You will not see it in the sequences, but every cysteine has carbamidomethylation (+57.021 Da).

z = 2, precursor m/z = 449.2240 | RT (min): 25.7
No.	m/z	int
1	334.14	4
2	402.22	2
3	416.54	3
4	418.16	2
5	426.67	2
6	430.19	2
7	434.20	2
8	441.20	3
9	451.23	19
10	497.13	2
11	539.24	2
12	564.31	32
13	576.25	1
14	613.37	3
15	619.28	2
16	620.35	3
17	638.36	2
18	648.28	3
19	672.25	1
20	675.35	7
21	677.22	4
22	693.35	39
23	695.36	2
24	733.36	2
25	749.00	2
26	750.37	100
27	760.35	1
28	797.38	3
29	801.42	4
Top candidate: FGEIFER - near certain
Modifications: none | Formula: C42H60N10O12 | Theoretical neutral mass: 896.4392 Da | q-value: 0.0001 | Source protein: Aromatic amino acid beta-eliminating lyase/threonine aldolase domain-containing protein (PDIGIT_LOCUS8529, A0A9W4UIS4) | Protein positions: 109-115
What each peak is: b3 (334.14), y3-NH3 (434.20), y3 (451.23), y4 (564.31), y5-H2O (675.35), y5 (693.35), y6-NH3 (733.36), y6 (750.37)

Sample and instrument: The sample was prepared from Periconia digitata. The protein sample was treated with trypsin for digestion. The peptides were measured on timsTOF Pro.